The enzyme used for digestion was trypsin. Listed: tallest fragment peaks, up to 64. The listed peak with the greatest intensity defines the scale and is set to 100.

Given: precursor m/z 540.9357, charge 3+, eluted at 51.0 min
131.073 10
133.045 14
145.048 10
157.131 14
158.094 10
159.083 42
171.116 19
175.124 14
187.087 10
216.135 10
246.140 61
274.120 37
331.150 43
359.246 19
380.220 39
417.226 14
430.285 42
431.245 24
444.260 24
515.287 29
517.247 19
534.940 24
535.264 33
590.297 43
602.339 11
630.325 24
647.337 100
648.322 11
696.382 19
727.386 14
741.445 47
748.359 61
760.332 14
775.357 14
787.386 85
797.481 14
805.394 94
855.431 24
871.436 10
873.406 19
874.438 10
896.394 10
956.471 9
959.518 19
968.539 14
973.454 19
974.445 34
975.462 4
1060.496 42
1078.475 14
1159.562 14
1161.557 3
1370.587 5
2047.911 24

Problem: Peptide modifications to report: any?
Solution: Yes, list carbamidomethylation on C2 and carbamidomethylation on C11.

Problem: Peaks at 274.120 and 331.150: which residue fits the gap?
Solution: The gap amounts to 57.030; the matching residue is glycine (G) at residue mass 57.021.

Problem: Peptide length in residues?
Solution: 15 residues.

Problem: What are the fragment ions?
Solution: 175.124 (y1 +R), 359.246 (y3 +LA), 430.285 (y4 +A), 590.297 (y5 +C[Carbamidomethyl]), 647.337 (y6 +G), 748.359 (y7 +T), 805.394 (y8 +G), 1078.475 (y10 +SW), 274.120 (b2 +LC[Carbamidomethyl]), 331.150 (b3 +G), 630.325 (b6 +IVS), 873.406 (b8 +WG), 974.445 (b9 +T), 158.094 (y1-NH3), 787.386 (y8-H2O), 973.454 (y9-H2O), 1060.496 (y10-H2O), 1159.562 (y11-H2O), 855.431 (b8-H2O), 956.471 (b9-H2O), 534.940 (precursor-H2O+++), 535.264 (precursor-NH3+++), 133.045 (imm. C(cam)), 975.462 (b9 isotope)

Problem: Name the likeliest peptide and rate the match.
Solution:
1. LC[Carbamidomethyl]GIVSWGTGC[Carbamidomethyl]ALAR: almost certain, 99%

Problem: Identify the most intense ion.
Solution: m/z 647.337, ion y6, the last 6 residues (GCALAR), charge 1+.

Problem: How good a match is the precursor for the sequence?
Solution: With a calculated m/z of 540.9377, the error comes to -3.7 ppm.

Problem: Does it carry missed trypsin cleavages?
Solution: No site was missed.

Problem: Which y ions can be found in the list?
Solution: y1, y3, y4, y5, y6, y7, y8 and y10.